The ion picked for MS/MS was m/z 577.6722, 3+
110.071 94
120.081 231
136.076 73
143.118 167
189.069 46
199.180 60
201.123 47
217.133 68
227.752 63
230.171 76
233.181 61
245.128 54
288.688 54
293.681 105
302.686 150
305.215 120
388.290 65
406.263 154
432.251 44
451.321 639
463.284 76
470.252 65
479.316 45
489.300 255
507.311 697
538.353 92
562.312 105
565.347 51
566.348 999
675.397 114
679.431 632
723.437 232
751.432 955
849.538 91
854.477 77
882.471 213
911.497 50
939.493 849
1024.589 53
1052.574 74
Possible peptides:
1) (tmtpro)-TTPFMGIIDK(tmtpro)	99%
Elemental formula: C67[13C]14H133N13[15N]4O21S | Theoretical neutral mass: 1729.9934 Da | Matched intensity: 81% | Backbone bonds with an ion: 8 of 9 | From protein: Protein TANC2 (TANC2, Q9HCD6) | Position in protein: 1842-1851
Marked peaks:
immonium F	120.081
MG internal	189.069
PF-CO internal	217.133
PF internal	245.128
intact tag	305.215
b1	406.263
y1	451.321
a2	479.316
b2-H2O	489.300
b2	507.311
y2	566.348
y3	679.431
a4	723.437
b4	751.432
y5	849.538
a5	854.477
b5	882.471
a6	911.497
b6	939.493
a7	1024.589
b7	1052.574

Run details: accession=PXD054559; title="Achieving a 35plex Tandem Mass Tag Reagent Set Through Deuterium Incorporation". Species of origin: Homo sapiens. Recorded for this sample: material: cells. The enzyme used for digestion was trypsin. Ions fragmented via HCD.